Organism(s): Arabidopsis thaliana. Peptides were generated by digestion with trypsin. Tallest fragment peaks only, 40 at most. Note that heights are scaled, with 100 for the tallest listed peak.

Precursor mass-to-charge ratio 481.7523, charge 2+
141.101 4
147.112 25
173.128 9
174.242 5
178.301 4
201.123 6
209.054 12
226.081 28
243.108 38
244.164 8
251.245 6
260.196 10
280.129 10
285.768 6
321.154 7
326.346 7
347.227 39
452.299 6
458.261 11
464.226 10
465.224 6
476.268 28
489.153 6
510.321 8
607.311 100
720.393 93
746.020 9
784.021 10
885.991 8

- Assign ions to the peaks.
  607.311 y5, 720.393 y6, 347.227 y3, 243.108 b2, 226.081 b2-NH3, 476.268 y4, 147.112 y1, 458.261 y4-H2O, 260.196 y2, 173.128 internal SL-CO, 201.123 internal SL

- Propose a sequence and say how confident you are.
  NQLMESLK
Conf.: confident, 99%

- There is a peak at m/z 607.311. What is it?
  It is y5 at m/z 607.311: the last 5 residues (MESLK), charge 1+.

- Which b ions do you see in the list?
  b2.

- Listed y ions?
  y1, y2, y3, y4, y5 and y6.

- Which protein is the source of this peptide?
  Coatomer subunit delta (At5g05010, Q93Y22), residues 251 to 258; the same sequence is also encoded elsewhere (other genes: 1).